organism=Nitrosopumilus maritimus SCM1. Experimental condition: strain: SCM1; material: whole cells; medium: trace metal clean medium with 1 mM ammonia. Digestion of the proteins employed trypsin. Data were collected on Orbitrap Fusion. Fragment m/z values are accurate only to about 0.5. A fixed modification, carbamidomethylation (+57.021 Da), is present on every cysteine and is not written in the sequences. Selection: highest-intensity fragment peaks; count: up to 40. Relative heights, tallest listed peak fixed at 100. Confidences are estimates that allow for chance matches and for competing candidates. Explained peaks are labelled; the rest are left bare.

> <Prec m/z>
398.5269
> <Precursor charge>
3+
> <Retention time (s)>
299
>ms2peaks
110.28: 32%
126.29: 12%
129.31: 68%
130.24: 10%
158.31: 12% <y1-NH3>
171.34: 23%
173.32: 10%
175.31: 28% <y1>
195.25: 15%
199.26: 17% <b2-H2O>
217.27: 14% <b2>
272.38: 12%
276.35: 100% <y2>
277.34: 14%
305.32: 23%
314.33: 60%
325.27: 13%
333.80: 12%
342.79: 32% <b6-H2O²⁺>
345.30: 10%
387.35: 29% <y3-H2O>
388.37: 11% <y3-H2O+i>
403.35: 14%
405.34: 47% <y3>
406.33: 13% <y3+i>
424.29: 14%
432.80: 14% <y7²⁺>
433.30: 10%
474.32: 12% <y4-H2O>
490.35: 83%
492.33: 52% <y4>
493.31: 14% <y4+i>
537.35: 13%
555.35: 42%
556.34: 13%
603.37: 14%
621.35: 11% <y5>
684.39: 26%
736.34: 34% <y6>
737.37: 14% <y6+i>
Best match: ESLKDESETR
Confidence: 0.99
Modified residues: none | Molecular formula: C47H80N14O22 | Calculated mass: 1192.5572 Da | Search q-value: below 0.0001 | Protein: histidine kinase (Nmar_1349, A9A2K6) | Residues: 44-53 | Neutral mass: 1192.559 Da